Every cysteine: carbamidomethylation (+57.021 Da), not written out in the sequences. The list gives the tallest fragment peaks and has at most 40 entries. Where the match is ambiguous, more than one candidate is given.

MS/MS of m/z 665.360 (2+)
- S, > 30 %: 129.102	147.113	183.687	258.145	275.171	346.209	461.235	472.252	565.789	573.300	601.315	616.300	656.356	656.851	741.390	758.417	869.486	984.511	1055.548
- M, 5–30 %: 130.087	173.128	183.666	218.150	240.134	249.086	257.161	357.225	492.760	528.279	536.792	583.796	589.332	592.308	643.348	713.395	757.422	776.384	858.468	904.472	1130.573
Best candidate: SIRDTPAKN[Deamidated]AQK, probability 99%
Modified residues: deamidation on N9
Chemical formula: C55H96N18O20
Theoretical neutral mass: 1328.7048 Da
Matched intensity: 69%
Protein's organism: Homo sapiens
Fragment assignments:
mz,ion
129.10,y1-H2O
130.09,y1-NH3
147.11,y1
173.13,a2
257.16,y2-H2O
258.15,y2-NH3
275.17,y2
346.21,y3
357.23,b3
461.24,y4
472.25,b4
492.76,b9(2+)
528.28,b10(2+)
573.30,b5
583.80,b11-NH3(2+)
589.33,y5
592.31,b11(2+)
643.35,y6-NH3
656.36,precursor-H2O(2+)
656.85,precursor-NH3(2+)
713.40,a7
741.39,b7
757.42,y7
858.47,y8
869.49,b8
984.51,b9
1055.55,b10

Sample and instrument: Species of origin: Homo sapiens. Sample conditions: material: high-grade serous ovarian tumour tissue; clinical group: high-grade serous ovarian cancer. The protease used was trypsin. The fragments were produced by HCD.